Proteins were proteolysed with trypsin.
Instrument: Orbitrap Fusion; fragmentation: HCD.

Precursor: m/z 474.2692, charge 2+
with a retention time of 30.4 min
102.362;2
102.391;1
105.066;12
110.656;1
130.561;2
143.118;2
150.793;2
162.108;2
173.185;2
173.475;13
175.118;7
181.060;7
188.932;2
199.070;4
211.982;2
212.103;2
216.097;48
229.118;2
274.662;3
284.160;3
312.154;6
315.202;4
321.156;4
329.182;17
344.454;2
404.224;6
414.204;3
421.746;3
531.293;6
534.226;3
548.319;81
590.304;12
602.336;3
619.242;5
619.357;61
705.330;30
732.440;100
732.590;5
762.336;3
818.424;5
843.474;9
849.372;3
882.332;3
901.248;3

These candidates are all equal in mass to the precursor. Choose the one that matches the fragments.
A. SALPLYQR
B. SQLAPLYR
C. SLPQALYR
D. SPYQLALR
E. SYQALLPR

(B)
Matches among the b and y ions: 1 for A, 7 for B, 1 for C, 1 for D and 1 for E.

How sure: 95%
Annotation:
- 732.440: y6
- 548.319: y4
- 619.357: y5
- 216.097: b2
- 329.182: b3
- 843.474: y7-NH3
- 175.118: y1
- 531.293: y4-NH3
- 312.154: b3-NH3
- 321.156: y2-NH3
- 199.070: b2-NH3
- 274.662: y4++